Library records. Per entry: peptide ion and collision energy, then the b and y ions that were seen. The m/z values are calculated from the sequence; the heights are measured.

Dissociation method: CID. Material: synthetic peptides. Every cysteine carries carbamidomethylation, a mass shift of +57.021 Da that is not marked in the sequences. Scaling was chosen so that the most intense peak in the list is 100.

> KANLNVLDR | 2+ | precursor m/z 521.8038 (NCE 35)
175.119 32 y1
200.139 7 b2
214.137 1 b4^2+
271.158 1 b5^2+
290.146 8 y2
314.182 2 b3
365.216 2 y6^2+
377.235 1 b7^2+
403.230 21 y3
422.238 1 y7^2+
427.266 8 b4
434.748 1 b8^2+
457.756 2 y8^2+
502.298 24 y4
541.309 2 b5
616.341 55 y5
640.378 8 b6
729.425 27 y6
753.462 7 b7
843.468 68 y7
868.489 65 b8
914.505 100 y8

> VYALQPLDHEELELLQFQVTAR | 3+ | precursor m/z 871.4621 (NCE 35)
246.156 3 y2
263.139 1 b2
334.176 2 b3
347.204 19 y3
425.233 5 y7^2+
446.272 32 y4
447.260 9 b4
481.775 3 y8^2+
519.274 1 b9^2+
538.317 3 y9^2+
574.331 29 y5
575.319 16 b5
602.838 3 y10^2+
648.317 7 b11^2+
659.380 4 y11^2+
672.372 3 b6
704.859 6 b12^2+
721.399 71 y6
769.380 55 b13^2+
785.456 2 b7
788.422 2 y13^2+
825.922 89 b14^2+
849.458 84 y7
856.952 6 y14^2+
882.464 28 b15^2+
900.483 2 b8
914.465 2 y15^2+
946.494 30 b16^2+
962.542 27 y8
971.007 3 y16^2+
1020.028 56 b17^2+
1037.542 1 b9
1075.626 14 y9
1083.563 4 y18^2+
1084.057 71 b18^2+
1133.591 33 b19^2+
1140.105 4 y19^2+
1166.584 2 b10
1175.624 23 y20^2+
1184.115 100 b20^2+
1204.668 5 y10
1295.627 5 b11
1317.753 4 y11
1408.711 4 b12
1537.753 7 b13
1650.837 5 b14
1763.921 4 b15

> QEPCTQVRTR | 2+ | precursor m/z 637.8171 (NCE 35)
258.108 2 b2
276.167 3 y2
330.201 1 y5^2+
355.161 1 b3
432.268 3 y3
460.740 2 y7^2+
509.267 100 y8^2+
515.192 2 b4
531.336 1 y4
573.788 3 y9^2+
616.240 30 b5
659.395 1 y5
744.298 3 b6
920.473 1 y7
999.468 4 b8
1017.526 5 y8
1100.515 6 b9

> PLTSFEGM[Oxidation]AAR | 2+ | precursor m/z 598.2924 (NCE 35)
175.119 5 y1
211.144 10 b2
246.156 1 y2
261.129 3 y5^2+
312.192 17 b3
317.193 6 y3
399.184 8 y7^2+
399.224 8 b4
464.229 5 y4
493.224 8 y9^2+
521.250 24 y5
546.292 8 b5
650.293 21 y6
675.335 13 b6
732.356 1 b7
797.361 20 y7
879.392 2 b8
884.393 29 y8
950.429 4 b9
985.441 100 y9
1021.466 8 b10
1098.525 2 y10

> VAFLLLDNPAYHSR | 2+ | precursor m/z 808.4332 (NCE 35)
262.151 5 y2
318.181 13 b3
399.210 23 y3
431.265 14 b4
480.220 1 y8^2+
536.762 4 y9^2+
544.349 30 b5
562.273 24 y4
593.304 11 y10^2+
633.310 6 y5
649.846 9 y11^2+
657.433 21 b6
723.380 41 y12^2+
730.363 81 y6
758.899 7 y13^2+
772.460 26 b7
844.406 88 y7
886.503 10 b8
959.433 100 y8
983.556 2 b9
1054.593 8 b10
1072.517 94 y9
1185.601 40 y10
1217.656 5 b11
1298.685 4 y11
1354.715 9 b12
1441.747 7 b13
1445.754 1 y12

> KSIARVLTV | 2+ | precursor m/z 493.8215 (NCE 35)
216.134 3 b2
219.134 12 y2
278.682 1 b5^2+
294.197 1 y5^2+
328.216 1 b6^2+
329.218 2 b3
329.716 1 y6^2+
332.218 1 y3
384.758 14 b7^2+
386.258 1 y7^2+
400.255 2 b4
429.774 1 y8^2+
431.286 1 y4
435.282 38 b8^2+
556.357 3 b5
587.388 4 y5
655.425 4 b6
658.425 15 y6
768.509 16 b7
771.509 25 y7
858.541 100 y8
869.557 3 b8

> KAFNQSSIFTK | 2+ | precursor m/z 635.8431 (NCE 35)
200.139 5 b2
248.160 31 y2
298.176 1 y5^2+
341.692 1 y6^2+
347.208 7 b3
382.190 1 b7^2+
395.229 52 y3
405.721 1 y7^2+
438.732 1 b8^2+
461.251 6 b4
462.743 3 y8^2+
508.313 10 y4
512.267 1 b9^2+
536.277 7 y9^2+
562.790 15 b10^2+
571.796 5 y10^2+
589.309 9 b5
595.345 21 y5
676.341 5 b6
682.377 43 y6
763.373 13 b7
810.436 25 y7
876.457 51 b8
924.479 42 y8
1023.526 59 b9
1071.547 80 y9
1124.573 42 b10
1142.584 100 y10

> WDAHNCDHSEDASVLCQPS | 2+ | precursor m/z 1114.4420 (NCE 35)
331.161 4 y3
373.151 1 b3
491.192 13 y4
510.210 7 b4
604.276 20 y5
624.253 9 b5
626.725 3 b10^2+
665.291 2 y12^2+
703.344 8 y6
719.757 5 b12^2+
784.283 5 b6
790.376 16 y7
802.819 2 y14^2+
812.808 26 b14^2+
861.413 20 y8
869.350 66 b15^2+
899.310 35 b7
928.370 24 y16^2+
949.365 100 b16^2+
963.889 73 y17^2+
976.440 11 y9
1036.369 24 b8
1061.921 60 b18^2+
1105.483 38 y10
1123.401 5 b9
1192.515 13 y11
1252.444 27 b10
1329.574 26 y12
1367.471 57 b11
1438.508 64 b12
1444.601 5 y13
1525.540 25 b13
1604.632 6 y14
1624.608 92 b14
1718.674 13 y15
1737.692 85 b15
1897.723 25 b16

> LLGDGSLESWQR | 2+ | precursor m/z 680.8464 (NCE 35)
227.175 16 b2
284.197 8 b3
303.178 13 y2
399.224 16 b4
409.711 3 y6^2+
453.227 3 y7^2+
456.245 5 b5
481.738 3 y8^2+
489.257 23 y3
539.252 5 y9^2+
543.277 8 b6
567.762 97 y10^2+
576.289 85 y4
624.304 42 y11^2+
656.361 16 b7
705.331 65 y5
785.404 20 b8
818.416 40 y6
872.436 12 b9
905.448 25 y7
962.469 46 y8
1058.515 6 b10
1077.496 19 y9
1134.517 100 y10
1186.574 6 b11
1247.601 1 y11